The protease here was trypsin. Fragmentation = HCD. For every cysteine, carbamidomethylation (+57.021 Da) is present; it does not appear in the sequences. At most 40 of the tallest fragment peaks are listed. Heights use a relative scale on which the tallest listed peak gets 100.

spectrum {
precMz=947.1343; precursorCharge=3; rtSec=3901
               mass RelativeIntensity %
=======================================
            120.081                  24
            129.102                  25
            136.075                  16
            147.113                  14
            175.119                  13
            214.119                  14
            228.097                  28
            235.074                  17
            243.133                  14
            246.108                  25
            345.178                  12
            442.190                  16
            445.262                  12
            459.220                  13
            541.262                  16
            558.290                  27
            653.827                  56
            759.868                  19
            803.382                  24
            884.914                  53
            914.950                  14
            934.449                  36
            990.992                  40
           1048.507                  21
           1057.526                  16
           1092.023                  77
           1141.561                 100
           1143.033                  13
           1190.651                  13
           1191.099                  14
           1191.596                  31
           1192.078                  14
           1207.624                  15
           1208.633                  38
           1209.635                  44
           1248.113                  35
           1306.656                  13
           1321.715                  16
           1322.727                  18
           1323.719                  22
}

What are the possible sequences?
SSAVNVVSDLVYSPDGAYLAVGDDNRR 0.99

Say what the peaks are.
136.075: immonium Y | 175.119: y1 | 214.119: internal VN | 228.097: b3-H2O | 246.108: b3 | 345.178: b4 | 442.190: b5-NH3 | 445.262: y3 | 459.220: b5 | 541.262: b6-NH3 | 558.290: b6 | 653.827: y12++ | 759.868: y14++ | 803.382: y15++ | 884.914: y16++ | 934.449: y17++ | 990.992: y18++ | 1048.507: y19++ | 1092.023: y20++ | 1141.561: y21++ | 1191.099: y22++ | 1191.596: y22++ isotope | 1248.113: y23++ | 1306.656: y12

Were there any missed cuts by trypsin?
1 skipped, after R26.

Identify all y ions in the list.
y1, y3, y12, y14, y15, y16, y17, y18, y19, y20, y21, y22 and y23.

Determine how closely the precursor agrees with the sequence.
The computed m/z is 947.1334; the error is therefore +0.9 ppm.

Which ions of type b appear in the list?
b3, b4, b5 and b6.